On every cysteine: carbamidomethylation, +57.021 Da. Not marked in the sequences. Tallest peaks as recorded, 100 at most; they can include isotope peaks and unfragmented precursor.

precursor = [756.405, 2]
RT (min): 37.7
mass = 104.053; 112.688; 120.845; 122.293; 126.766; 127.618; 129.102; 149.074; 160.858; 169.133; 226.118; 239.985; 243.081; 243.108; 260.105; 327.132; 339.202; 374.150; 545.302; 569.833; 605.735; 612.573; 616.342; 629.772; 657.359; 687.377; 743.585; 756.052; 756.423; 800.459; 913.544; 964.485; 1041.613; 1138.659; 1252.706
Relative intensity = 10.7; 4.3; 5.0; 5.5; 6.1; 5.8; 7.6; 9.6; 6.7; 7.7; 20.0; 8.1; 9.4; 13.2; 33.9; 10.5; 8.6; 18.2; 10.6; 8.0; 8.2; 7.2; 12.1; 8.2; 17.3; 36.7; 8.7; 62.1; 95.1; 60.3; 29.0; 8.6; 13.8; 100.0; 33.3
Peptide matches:
1. MQNPQILAALQER (confidence 0.99)
Modifications: none; Cleavages seen: 8 of 12; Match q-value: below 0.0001; From protein: Nucleosome assembly protein 1-like 1 (NAP1L1, P55209); Species: Homo sapiens; Precursor neutral mass: 1510.795 Da
Annotation: 104.053 -> immonium M | 226.118 -> internal PQ | 243.081 -> b2-17 | 243.108 -> internal QN | 260.105 -> b2 | 339.202 -> internal PQI | 374.150 -> b3 | 545.302 -> y4 | 569.833 -> y10^2 | 616.342 -> y5 | 687.377 -> y6 | 800.459 -> y7 | 913.544 -> y8 | 1041.613 -> y9 | 1138.659 -> y10 | 1252.706 -> y11

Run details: Taxonomy: Homo sapiens. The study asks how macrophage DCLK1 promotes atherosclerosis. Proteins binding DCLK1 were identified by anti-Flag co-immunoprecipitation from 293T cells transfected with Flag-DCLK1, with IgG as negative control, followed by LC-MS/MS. The sample: strain: HEK293T; material: cell lysate immunoprecipitate; genotype: Flag-DCLK1 overexpression; extract: co-immunoprecipitation. Digested with trypsin. Instrument = Q Exactive Plus; fragmentation = HCD.